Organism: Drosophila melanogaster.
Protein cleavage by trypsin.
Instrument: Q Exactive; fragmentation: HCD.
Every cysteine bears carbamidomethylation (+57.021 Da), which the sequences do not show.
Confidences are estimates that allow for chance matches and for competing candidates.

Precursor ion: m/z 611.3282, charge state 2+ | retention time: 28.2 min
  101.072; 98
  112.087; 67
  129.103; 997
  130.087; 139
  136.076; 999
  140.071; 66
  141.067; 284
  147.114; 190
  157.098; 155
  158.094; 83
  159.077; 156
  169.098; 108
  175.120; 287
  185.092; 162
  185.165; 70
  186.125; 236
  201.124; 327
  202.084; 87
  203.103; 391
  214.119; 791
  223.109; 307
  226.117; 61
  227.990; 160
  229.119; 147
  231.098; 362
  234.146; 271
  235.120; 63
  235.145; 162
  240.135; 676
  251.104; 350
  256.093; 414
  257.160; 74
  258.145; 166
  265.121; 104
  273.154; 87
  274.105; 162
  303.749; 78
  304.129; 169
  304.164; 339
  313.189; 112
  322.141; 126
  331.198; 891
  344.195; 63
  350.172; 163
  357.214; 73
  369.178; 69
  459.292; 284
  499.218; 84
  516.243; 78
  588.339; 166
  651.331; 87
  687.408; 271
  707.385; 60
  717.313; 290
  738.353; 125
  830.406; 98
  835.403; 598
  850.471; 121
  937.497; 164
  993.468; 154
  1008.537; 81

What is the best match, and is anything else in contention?
GGVASYVEKPSK - very strong, 99%

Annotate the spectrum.
y1 147.114
y2 234.146
y3 331.198
y4 459.292
y5 588.339
y6 687.408
y7 850.471
y8 937.497
y9 1008.537
b3 214.119
y1-H2O 129.103
y1-NH3 130.087
y3-H2O 313.189
a3 186.125
int. VAS-H2O 240.135
int. VAS 258.145
int. ASY-H2O 304.129
int. ASY 322.141
int. SYV 350.172
int. VEK 357.214
Y immonium 136.076
Probably co-isolated: TEYLSNPDER [z=2] - y1 175.120, b2 231.098, y2 304.164, y4 516.243, y6 717.313, y7 830.406, y8 993.468